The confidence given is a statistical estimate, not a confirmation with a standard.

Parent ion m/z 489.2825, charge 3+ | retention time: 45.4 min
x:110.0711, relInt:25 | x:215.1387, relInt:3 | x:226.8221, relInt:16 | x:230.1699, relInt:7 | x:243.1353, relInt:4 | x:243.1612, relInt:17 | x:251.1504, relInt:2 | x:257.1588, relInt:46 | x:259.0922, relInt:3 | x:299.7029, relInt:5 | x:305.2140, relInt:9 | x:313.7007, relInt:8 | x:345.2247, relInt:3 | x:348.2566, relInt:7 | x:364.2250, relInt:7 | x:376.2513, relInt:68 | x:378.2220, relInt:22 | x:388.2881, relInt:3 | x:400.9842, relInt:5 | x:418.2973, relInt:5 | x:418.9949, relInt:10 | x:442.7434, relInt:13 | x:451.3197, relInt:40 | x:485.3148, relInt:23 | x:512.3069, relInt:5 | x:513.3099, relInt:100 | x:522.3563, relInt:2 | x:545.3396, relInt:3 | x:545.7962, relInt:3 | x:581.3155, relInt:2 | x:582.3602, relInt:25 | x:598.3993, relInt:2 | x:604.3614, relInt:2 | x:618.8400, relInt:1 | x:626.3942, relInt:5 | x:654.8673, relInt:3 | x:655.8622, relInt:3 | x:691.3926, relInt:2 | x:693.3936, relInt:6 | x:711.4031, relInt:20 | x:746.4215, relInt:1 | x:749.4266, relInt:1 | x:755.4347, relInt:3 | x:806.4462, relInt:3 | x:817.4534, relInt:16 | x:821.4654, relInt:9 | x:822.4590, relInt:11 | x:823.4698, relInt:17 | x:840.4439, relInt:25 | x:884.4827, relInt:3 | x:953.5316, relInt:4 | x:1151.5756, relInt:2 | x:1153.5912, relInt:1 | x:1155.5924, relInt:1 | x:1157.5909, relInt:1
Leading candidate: [TMTpro]-AHIEEMK[TMTpro]
Confidence: 99%
Molecular formula: C52[13C]14H110N12[15N]4O18S; Theoretical neutral mass: 1464.8256 Da; Backbone bonds with an ion: 6 of 6; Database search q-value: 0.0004; Neutral mass: 1464.826 Da; Order not shown by the fragments: none
Ion assignments:
* 513.31 = b2
* 376.25 = b1
* 257.16 = b2++
* 451.32 = y1
* 582.36 = y2
* 840.44 = y4
* 110.07 = imm H
* 485.31 = a2
* 378.22 = b4++
* 711.40 = y3
* 442.74 = b5++
* 305.21 = tag ion
* 313.70 = b3++
* 348.26 = a1
* 693.39 = y3-H2O
* 626.39 = b3
* 243.14 = int. IE
* 953.53 = y5
* 884.48 = b5
* 755.43 = b4
* 215.14 = int. IE-CO
* 545.80 = y6++
* 259.09 = int. EE
* 598.40 = a3
* 251.15 = int. HI

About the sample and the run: Enzymatic digestion was performed using trypsin. The instrument used was Orbitrap Fusion Lumos.